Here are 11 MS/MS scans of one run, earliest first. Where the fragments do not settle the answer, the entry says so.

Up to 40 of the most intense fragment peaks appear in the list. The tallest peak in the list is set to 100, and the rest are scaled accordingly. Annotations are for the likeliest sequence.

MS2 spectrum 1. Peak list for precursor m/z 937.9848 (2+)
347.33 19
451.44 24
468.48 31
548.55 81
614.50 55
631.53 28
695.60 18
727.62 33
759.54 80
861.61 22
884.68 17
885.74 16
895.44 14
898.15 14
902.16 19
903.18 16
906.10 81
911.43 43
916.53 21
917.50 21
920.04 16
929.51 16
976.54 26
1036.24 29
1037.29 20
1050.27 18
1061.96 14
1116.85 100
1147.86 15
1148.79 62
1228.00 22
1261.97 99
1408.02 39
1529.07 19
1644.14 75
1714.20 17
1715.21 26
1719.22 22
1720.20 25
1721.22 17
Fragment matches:
ion	m/z
y3 +N(deam)GR	347.33
y6 +PAV	614.50
y7 +I	727.62
y10 +PYE	1116.85
y12 +YQ	1408.02
b1 +(tmtpro)-Y	468.48
b2 +Y	631.53
b3 +Q	759.54
b6 +PYE	1148.79
b7 +I	1261.97
b10 +PAV	1529.07
b11 +N(deam)	1644.14
y12-H2O 2+	695.60
Candidate: (tmtpro)-YYQPYEIPAVN(deam)GR (confident)
Cleavages seen: 7 of 12 | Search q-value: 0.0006 | Taxon: Homo sapiens

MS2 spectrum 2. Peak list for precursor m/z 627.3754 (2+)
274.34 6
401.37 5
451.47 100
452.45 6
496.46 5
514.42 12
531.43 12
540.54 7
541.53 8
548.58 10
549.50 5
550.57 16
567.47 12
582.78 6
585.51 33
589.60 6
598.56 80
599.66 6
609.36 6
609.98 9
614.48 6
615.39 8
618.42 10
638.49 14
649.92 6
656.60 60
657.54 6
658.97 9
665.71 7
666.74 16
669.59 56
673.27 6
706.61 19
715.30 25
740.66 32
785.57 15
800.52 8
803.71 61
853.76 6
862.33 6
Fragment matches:
ion	m/z
y1 +K(tmtpro)	451.47
y2 +F	598.56
y3 +A	669.59
y4 +A	740.66
y5 +L	853.76
y7 2+ +LD	541.53
b4	401.37
b5 +L	514.42
b6 +A	585.51
b7 +A	656.60
b8 +F	803.71
b5-H2O	496.46
b6-H2O	567.47
b7-H2O	638.49
b8-H2O	785.57
precursor-H2O 2+	618.42
y1 M+1	452.45
y2 M+1	599.66
b7 M+1	657.54
Candidate: TALDLAAFK(tmtpro) (confident)
Cleavages seen: 6 of 8 | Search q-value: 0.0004 | Taxon: Homo sapiens

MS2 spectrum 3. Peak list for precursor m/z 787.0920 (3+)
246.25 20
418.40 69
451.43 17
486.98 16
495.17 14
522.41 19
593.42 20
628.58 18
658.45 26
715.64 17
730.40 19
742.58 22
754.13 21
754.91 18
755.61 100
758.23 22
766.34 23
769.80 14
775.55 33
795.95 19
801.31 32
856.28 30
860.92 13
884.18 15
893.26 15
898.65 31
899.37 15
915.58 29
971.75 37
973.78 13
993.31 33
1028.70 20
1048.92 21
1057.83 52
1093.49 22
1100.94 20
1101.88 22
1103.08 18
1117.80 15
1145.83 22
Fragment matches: no ion series assigned
Candidate: no peptide assigned

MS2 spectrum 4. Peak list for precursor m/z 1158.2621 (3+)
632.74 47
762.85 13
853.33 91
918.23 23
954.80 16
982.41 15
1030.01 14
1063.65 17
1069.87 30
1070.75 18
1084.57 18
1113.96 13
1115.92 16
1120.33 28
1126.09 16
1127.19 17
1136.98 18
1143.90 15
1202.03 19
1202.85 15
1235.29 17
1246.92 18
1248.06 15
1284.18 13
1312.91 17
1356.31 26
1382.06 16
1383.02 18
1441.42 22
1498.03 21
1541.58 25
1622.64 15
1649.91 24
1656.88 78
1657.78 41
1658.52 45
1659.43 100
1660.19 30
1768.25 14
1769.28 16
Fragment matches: no ion series assigned
Candidate: no confident match

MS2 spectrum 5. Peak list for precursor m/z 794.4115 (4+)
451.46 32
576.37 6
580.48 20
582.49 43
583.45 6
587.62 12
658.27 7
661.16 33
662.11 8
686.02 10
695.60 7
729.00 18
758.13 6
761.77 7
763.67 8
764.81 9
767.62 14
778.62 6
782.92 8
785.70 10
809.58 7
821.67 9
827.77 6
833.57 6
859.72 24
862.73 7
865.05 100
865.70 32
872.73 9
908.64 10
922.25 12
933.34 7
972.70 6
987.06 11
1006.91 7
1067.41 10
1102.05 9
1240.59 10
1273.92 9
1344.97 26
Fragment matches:
ion	m/z
y1 +K(tmtpro)	451.46
y2 +M	582.49
y3 +I	695.60
y4 +N	809.58
y5 +Y	972.70
b7 2+	587.62
b8 2+ +F	661.16
b10 2+ +PP	758.13
b13 2+ +ASA	872.73
b14 2+ +V	922.25
y12-H2O 2+	821.67
b4-NH3	767.62
y2 M+1	583.45
Candidate: (tmtpro)-EHVNPEYFPPASAVETEYNIMK(tmtpro) picked at isotope +1 (probable); else (tmtpro)-EHVN(deam)PEYFPPASAVETEYNIMK(tmtpro) (unlikely)
Cleavages seen: 10 of 21 | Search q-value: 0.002 | Taxon: Homo sapiens

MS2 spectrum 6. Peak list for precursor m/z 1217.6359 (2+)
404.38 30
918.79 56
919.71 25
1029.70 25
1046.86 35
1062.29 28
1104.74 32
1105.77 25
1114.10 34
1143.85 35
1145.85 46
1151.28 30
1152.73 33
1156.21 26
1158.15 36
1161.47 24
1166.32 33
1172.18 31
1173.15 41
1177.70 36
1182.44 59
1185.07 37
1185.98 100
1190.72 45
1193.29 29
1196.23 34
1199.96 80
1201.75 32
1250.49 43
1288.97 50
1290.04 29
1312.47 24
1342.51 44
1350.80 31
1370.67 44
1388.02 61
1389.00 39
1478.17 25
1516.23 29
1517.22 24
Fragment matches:
ion	m/z
y8	918.79
y9 +Q	1046.86
y10 +V	1145.85
b1 +(tmtpro)-V	404.38
b7	1104.74
b9 +LA	1288.97
b10 +V	1388.02
b11 +Q	1516.23
y9-NH3	1029.70
b8-H2O	1199.96
y8 M+1	919.71
b7 M+1	1105.77
b9 M+1	1290.04
b10 M+1	1389.00
b11 M+1	1517.22
Candidate: (tmtpro)-VYSSSEFLAVQPTPTFAER picked at isotope +1 (possible)

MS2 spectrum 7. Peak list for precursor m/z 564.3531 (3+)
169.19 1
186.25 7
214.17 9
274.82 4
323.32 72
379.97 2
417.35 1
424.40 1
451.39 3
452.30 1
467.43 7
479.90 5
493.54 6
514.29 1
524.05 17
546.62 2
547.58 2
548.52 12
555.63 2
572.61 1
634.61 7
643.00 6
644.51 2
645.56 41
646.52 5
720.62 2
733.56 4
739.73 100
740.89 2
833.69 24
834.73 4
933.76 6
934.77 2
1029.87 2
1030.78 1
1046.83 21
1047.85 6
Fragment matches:
ion	m/z
y1 +K(tmtpro)	451.39
y2 +P	548.52
y2 2+	274.82
y3 +P	645.56
y3 2+	323.32
y4 2+ +L	379.97
y6 2+ +AE	479.90
y9 2+ +PVI	634.61
y11 2+ +PL	739.73
b2 +NV	214.17
b4 +PL	424.40
b7 +PVI	733.56
b9 +AE	933.76
b9 2+	467.43
b10 +L	1046.83
b10 2+	524.05
a2	186.25
y1 M+1	452.30
y3 M+1	646.52
b9 M+1	934.77
b10 M+1	1047.85
Candidate: NVPLPVIAELPPK(tmtpro) (confident)
Cleavages seen: 7 of 12 | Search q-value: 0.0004

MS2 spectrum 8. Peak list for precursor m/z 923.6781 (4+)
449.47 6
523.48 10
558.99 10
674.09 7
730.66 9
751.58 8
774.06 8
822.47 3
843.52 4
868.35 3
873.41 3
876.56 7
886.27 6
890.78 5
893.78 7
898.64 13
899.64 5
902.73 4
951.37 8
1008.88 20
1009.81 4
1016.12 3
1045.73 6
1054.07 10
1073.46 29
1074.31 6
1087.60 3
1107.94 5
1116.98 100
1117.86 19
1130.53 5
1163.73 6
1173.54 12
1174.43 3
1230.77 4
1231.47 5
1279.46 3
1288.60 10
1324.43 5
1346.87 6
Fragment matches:
ion	m/z
y7	868.35
y17 2+	1008.88
y18 2+ +E	1073.46
y21 2+ +DIS	1231.47
y22 2+ +D	1288.60
y23 2+ +A	1324.43
b4	751.58
b5 +F	898.64
b6 +F	1045.73
b6 2+	523.48
b7 2+ +A	558.99
b9 +DD	1346.87
b10 2+ +I	730.66
y19 2+ or b7	1116.98
b28 3+ or y20 2+	1173.54
b5 M+1	899.64
Candidate: (tmtpro)-QASC(cam)FFADDISEDDPFLLYATLHSGN(deam)HC(cam)R (probable)
Cleavages seen: 10 of 28 | Taxon: Homo sapiens

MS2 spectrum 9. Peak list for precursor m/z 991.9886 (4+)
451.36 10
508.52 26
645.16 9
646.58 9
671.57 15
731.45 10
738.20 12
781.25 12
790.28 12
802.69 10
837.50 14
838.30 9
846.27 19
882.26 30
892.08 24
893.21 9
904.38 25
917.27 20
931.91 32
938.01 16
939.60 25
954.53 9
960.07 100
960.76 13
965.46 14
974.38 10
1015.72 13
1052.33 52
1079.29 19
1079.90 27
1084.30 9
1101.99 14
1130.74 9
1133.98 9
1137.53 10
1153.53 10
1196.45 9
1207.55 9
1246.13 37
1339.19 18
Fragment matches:
ion	m/z
y1 +K(tmtpro)	451.36
y2 +G	508.52
y3 +Y	671.57
y7	1015.72
y9 2+ +SW	645.16
y10 2+ +W	738.20
y16 2+	1052.33
y17 2+ +V	1101.99
y18 2+ +A	1137.53
b4	731.45
b5 +A	802.69
b15 2+	882.26
b16 2+ +V	931.91
b22 2+	1246.13
b23 2+ +W	1339.19
Candidate: (tmtpro)-VIDVAC(cam)GSGDAQTLAVTEN(deam)GQVWSWGDGDYGK(tmtpro) (probable)
Cleavages seen: 11 of 31 | Taxon: Homo sapiens

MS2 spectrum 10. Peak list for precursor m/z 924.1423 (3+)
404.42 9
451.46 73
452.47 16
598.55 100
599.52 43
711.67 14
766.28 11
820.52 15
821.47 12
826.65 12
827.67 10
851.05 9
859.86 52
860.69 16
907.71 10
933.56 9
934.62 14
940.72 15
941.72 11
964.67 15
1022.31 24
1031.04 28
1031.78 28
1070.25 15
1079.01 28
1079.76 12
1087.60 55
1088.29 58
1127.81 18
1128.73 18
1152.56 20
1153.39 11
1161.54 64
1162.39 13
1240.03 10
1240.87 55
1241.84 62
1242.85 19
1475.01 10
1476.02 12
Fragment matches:
ion	m/z
y1 +K(tmtpro)	451.46
y2 +F	598.55
y3 +L	711.67
y4 +D	826.65
y5 +N	940.72
y10 2+	766.28
b1 +(tmtpro)-V	404.42
b7	964.67
b8 +Y	1127.81
b9 +I	1240.87
b11 +SF	1475.01
b13 2+ +NE	859.86
y1 M+1	452.47
y2 M+1	599.52
y5 M+1	941.72
Candidate: (tmtpro)-VDTDGN(deam)GYISFNELNDLFK(tmtpro) (probable)
Cleavages seen: 11 of 18 | Taxon: Homo sapiens

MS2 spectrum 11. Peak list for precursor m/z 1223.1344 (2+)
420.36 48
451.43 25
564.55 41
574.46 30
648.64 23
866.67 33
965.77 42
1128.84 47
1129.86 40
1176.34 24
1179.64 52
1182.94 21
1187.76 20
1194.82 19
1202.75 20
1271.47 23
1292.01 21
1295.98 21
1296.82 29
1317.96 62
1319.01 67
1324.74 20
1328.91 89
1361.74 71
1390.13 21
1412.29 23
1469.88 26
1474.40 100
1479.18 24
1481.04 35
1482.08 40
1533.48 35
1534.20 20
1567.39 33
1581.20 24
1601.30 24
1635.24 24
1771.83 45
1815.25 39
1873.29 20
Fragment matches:
ion	m/z
y5	574.46
y12	1317.96
y13 +Y	1481.04
b1 +(tmtpro)-N(deam)	420.36
b5	866.67
b6 +V	965.77
b7 +Y	1128.84
y11-H2O	1202.75
b7 M+1	1129.86
y13 M+1	1482.08
Candidate: (tmtpro)-N(deam)GFLEVYPFTLVADVNADR (possible)

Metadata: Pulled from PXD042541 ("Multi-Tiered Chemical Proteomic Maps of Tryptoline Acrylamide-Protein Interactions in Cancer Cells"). This one is from Homo sapiens. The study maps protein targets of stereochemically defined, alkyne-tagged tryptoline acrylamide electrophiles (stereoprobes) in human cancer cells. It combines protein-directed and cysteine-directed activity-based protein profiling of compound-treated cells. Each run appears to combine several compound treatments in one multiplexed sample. Digested with trypsin. The fragmentation method was CID. The fragment scans are low resolution (about ±0.5 m/z).